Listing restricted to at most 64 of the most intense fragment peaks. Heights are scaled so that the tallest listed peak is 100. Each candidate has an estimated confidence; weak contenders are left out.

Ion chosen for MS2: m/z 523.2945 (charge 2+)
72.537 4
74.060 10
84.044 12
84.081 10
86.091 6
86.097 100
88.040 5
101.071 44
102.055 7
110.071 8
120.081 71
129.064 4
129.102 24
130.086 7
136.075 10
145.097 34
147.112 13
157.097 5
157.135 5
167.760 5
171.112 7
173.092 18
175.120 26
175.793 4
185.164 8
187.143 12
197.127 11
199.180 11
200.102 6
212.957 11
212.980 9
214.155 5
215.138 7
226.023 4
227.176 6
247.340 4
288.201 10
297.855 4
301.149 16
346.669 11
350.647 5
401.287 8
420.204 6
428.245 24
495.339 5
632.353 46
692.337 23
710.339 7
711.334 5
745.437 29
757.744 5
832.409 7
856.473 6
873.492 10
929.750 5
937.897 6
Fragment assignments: y(1) at 175.120, y(2) at 288.201, y(3) at 401.287, y(5) at 632.353, y(6) at 745.437, y(7) at 873.492, b(2) at 173.092, b(3) at 301.149, y(7)-NH3 at 856.473, a(1) at 74.060, a(2) at 145.097, int IG at 171.112, int LL-CO at 199.180, int AQ at 200.102, int LL at 227.176, immonium Q-NH3 at 84.044, immonium L/I at 86.097, immonium Q at 101.071
Proposed sequence: TAQIGC[Propionamide]LLR
Conf.: 99%
PTMs: propionamide on C6
Molecular formula: C44H80N14O13S
Share of listed intensity explained: 52%
Protein: AP-2 complex subunit alpha-2 (AP2A2, Q0VCK5)
Protein positions: 897-905

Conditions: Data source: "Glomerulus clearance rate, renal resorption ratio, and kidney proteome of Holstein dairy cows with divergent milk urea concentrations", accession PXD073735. Sample: Bos taurus. Experimental condition: strain: German Holstein; material: kidney cortex and medulla; medium: total mixed ration, 15% crude protein. Cleaved with trypsin. The data come from Q Exactive HF.